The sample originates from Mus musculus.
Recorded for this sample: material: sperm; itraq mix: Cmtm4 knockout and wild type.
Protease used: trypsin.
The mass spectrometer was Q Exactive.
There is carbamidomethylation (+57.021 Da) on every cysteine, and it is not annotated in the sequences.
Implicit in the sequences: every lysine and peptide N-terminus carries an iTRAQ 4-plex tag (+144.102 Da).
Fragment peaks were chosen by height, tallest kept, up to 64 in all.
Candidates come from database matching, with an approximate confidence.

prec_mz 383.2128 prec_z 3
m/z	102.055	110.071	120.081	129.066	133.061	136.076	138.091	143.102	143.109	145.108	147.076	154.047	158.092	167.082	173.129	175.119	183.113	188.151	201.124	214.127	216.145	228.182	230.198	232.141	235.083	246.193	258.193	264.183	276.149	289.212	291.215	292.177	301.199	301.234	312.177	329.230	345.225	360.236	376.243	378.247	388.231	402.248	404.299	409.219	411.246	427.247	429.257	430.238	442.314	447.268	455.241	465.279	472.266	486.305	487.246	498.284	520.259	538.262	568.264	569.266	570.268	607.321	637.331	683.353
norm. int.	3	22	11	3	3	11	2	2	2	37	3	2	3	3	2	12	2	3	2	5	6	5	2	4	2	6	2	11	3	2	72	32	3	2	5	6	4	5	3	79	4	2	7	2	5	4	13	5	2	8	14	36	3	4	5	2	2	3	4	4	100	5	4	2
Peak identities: [(570.268, "b3+"), (378.247, "y2+"), (291.215, "y1+"), (145.108, "intact tag"), (465.279, "y3+"), (292.177, "b1+"), (455.241, "b2+"), (136.076, "immonium Y"), (264.183, "a1+"), (120.081, "immonium F"), (447.268, "y3-H2O+"), (360.236, "y2-H2O+"), (427.247, "a2+"), (183.113, "internal LS-H2O"), (683.353, "b4+"), (201.124, "internal LS"), (173.129, "internal LS-CO")]
Leading candidate: FYDLSSK
Conf.: 99%
Molecular formula: C48[13C]6H82N10[15N]2O15 | Error: +0.1 ppm | Organism: Mus musculus | Order taken from the database: none